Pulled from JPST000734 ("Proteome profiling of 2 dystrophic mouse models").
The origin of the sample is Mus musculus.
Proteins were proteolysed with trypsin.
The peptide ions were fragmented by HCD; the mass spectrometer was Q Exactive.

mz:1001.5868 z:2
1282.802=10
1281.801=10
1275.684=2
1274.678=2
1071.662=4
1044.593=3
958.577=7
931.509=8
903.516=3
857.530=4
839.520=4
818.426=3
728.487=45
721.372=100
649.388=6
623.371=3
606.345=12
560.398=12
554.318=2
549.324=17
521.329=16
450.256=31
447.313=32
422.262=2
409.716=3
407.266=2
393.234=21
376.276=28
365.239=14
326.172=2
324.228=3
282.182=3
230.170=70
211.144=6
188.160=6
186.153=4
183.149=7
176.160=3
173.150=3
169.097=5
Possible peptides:
#1 (+229.16)-YGVGDPILTEPAIAK(+229.16) (prob. 99%)
Mass error: +1.9 ppm; Matched intensity: 94%; Backbone bonds with an ion: 13 of 14; Protein: Titin (Ttn, A2ASS6); Species: Mus musculus
Interpreted peaks: 376.276 (y1) | 447.313 (y2) | 560.398 (y3) | 728.487 (y5) | 857.530 (y6) | 958.577 (y7) | 1071.662 (y8) | 1281.801 (y10) | 393.234 (b1) | 450.256 (b2) | 549.324 (b3) | 606.345 (b4) | 721.372 (b5) | 818.426 (b6) | 931.509 (b7) | 1044.593 (b8) | 1274.678 (b10) | 839.520 (y6-H2O) | 365.239 (a1) | 422.262 (a2) | 521.329 (a3) | 903.516 (a7) | 169.097 (internal-PA) | 183.149 (internal-PI-CO) | 211.144 (internal-PI) | 282.182 (internal-PAI) | 324.228 (internal-PIL) | 326.172 (internal-DPI) | 554.318 (internal-PILTE) | 230.170 (tag ion) | 1275.684 (b10 isotope) | 1282.802 (y10 isotope)